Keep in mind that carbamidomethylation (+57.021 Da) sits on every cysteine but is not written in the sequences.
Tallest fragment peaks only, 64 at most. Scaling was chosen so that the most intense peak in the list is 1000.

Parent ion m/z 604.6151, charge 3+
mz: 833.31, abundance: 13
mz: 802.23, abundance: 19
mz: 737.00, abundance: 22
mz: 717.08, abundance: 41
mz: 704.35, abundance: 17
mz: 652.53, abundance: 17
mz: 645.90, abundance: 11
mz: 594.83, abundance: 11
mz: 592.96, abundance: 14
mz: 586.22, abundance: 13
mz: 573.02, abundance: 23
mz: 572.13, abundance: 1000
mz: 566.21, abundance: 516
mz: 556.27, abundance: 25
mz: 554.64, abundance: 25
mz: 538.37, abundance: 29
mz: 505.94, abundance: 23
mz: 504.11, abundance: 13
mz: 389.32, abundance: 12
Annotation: 505.94 [b9-H3PO4++]; 538.37 [y9++]; 554.64 [b9++]; 556.27 [b10-H3PO4++]; 572.13 [prec-H3PO4+++]; 717.08 [y12++]; 737.00 [b6]
Best match: (ac)-S(ph)GLEDIKNETVDLEK
Probability correct: 99%
PTMs: acetylation on the N-terminus and phosphorylation on S1; Calculated mass: 1810.8238 Da; Mass error: -0.2 ppm; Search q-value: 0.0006; From protein: ATPase 1, plasma membrane-type (AHA1, P20649); Residues: 2-16

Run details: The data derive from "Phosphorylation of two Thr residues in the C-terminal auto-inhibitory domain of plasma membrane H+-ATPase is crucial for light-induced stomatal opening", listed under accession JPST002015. The sample is from Arabidopsis thaliana. Conditions of this sample: material: guard cell protoplasts; extract: phosphopeptides (HAMMOC enrichment). Digested with trypsin. The measurements were made on LTQ Orbitrap. Fragment tolerance: 0.5 m/z.